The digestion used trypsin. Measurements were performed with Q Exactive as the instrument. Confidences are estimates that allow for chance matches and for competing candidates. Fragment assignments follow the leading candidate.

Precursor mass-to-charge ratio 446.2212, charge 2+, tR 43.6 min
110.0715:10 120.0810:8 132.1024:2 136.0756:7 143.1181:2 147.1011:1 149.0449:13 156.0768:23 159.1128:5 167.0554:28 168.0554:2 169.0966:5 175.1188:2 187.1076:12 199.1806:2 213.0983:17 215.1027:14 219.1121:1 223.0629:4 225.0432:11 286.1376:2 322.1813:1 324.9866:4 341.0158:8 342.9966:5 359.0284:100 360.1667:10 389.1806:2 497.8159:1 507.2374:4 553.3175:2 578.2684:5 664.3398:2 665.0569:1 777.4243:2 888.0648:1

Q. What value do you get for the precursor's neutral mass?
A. In daltons, 890.428, from (m/z − 1.00728) × 2.

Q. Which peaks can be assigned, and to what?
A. immonium H at 110.0715, immonium F at 120.0810, y1+ at 156.0768, a2+ at 187.1076, y2+ at 213.0983, b2+ at 215.1027, internal-DVA at 286.1376, y3+ at 360.1667, y4+ at 507.2374, y5+ at 578.2684

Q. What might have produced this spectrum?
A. VDVAFFGH (secure)